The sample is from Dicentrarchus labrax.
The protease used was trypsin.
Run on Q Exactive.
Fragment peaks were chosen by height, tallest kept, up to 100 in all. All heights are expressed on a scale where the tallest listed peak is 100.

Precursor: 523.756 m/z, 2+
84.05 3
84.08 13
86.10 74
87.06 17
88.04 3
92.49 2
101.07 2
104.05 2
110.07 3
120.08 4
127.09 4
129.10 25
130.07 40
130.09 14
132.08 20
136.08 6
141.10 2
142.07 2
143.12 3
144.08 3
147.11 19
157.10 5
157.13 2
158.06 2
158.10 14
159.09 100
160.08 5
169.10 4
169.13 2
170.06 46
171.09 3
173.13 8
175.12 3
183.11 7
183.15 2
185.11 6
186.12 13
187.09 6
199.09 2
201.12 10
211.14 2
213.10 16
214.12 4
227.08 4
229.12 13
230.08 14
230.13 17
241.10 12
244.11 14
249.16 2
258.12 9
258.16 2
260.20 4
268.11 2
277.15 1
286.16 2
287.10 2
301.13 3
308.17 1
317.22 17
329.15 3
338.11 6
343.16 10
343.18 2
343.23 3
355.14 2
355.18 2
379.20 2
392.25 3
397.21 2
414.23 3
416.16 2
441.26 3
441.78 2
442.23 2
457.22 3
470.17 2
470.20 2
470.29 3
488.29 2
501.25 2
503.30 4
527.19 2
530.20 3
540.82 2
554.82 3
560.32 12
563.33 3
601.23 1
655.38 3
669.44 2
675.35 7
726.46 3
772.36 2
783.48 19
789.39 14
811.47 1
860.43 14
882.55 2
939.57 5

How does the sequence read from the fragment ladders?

With m/z 523.756 and charge 2+, the precursor has a neutral mass of 1045.497 Da.

y series, read from the C-terminus, starting from water plus a proton (19.018):
y1 147.11: +128.09 = K
y2 260.20: +113.09 = L/I
y3 317.22: +57.02 = G
y4 503.30: +186.08 = W
y5 560.32: +57.02 = G
y6 675.35: +115.03 = D
y7 789.39: +114.04 = N
y8 860.43: +71.04 = A
From the last y ion to the whole peptide (MH+): 186.07 = W

The assignment is WANDGWGLK, and calculation gives its mass as 1045.498 Da. Caveat: nothing in these steps tells L from I.

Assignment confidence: 0.99
Ion assignments: K-NH3 immonium at 84.08 | L/I immonium at 86.10 | N immonium at 87.06 | D immonium at 88.04 | y1-H2O at 129.10 | y1-NH3 at 130.09 | y1 at 147.11 | W immonium at 159.09 | a2 at 230.13 | b2 at 258.12 | y2 at 260.20 | internal NDG at 287.10 | internal GWG at 301.13 | y3 at 317.22 | b3-NH3 at 355.14 | internal DGWG at 416.16 | b4-NH3 at 470.17 | y4 at 503.30 | b5-NH3 at 527.19 | y5 at 560.32 | y6 at 675.35 | y7-NH3 at 772.36 | y7 at 789.39 | y8 at 860.43